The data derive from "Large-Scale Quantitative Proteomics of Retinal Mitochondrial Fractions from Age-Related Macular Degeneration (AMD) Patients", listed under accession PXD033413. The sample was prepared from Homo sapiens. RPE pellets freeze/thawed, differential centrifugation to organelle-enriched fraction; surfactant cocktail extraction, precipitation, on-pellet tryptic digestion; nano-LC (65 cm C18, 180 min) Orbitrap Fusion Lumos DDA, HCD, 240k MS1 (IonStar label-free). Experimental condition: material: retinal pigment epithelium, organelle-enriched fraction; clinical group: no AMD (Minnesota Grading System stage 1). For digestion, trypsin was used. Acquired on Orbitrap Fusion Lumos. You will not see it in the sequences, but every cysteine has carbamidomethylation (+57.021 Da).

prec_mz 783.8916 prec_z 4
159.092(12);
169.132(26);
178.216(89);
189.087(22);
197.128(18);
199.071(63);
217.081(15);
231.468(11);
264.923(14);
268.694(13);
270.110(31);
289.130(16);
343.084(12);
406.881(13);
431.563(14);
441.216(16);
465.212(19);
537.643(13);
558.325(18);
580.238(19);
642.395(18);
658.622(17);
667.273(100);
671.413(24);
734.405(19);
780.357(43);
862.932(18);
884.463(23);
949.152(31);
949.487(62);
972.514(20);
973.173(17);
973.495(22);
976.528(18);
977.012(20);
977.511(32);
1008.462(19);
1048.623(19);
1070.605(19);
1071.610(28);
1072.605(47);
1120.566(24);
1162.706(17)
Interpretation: DTAPVLEGLKEEEITKEEIDILSDACSK
Probability: 90%
Alternatives: n/a
PTMs: only the fixed ones; Calculated monoisotopic mass: 3131.5432 Da; Precursor error: -1.9 ppm; Intensity explained: 40%; Bonds covered: 8 of 27; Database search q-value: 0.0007; From protein: Mitochondrial proton/calcium exchanger protein (LETM1, O95202); Residues: 527-554; Taxon: Homo sapiens; Observed mass: 3131.537 Da
Annotated peaks:
667.273: y6
199.071: b2-H2O
949.487: y25^3+ isotope
780.357: y7
270.110: b3-H2O
949.152: y25^3+
1120.566: b20^2+
189.087: a2
465.212: y4
580.238: y5
1008.462: y9
217.081: b2